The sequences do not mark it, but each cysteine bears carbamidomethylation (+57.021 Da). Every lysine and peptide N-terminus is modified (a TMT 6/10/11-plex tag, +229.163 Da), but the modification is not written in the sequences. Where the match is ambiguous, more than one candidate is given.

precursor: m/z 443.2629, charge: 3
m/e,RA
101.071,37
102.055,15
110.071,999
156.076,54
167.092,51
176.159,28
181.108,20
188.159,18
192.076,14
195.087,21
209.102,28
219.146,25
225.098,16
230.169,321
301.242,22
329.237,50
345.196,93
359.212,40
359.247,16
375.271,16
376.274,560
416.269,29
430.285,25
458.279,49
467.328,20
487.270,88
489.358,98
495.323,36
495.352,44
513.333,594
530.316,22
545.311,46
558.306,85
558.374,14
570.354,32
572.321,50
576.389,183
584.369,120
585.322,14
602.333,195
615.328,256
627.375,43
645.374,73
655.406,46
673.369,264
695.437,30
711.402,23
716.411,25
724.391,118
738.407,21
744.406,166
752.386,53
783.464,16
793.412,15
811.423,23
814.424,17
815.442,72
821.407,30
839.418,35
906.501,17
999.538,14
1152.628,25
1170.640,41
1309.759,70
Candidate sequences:
* VSEGAAAHK (99%)
Residues the ladder does not order: none
Identified fragments:
102.055  imm E
110.071  imm H
181.108  internal-AH-CO
209.102  internal-AH
230.169  intact tag
301.242  a1+
329.237  b1+
359.247  y1-NH3+
376.274  y1+
416.269  b2+
495.323  y2-H2O+
513.333  y2+
545.311  b3+
584.369  y3+
602.333  b4+
645.374  a5+
655.406  y4+
673.369  b5+
716.411  a6+
744.406  b6+
783.464  y6+
815.442  b7+
999.538  y8+

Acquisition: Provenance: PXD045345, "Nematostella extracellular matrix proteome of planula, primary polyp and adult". Sampled organism(s): Nematostella vectensis. Sample conditions: material: decellularized mesoglea (extracellular matrix). Peptides were produced with trypsin as the protease. Acquisition instrument: Q Exactive.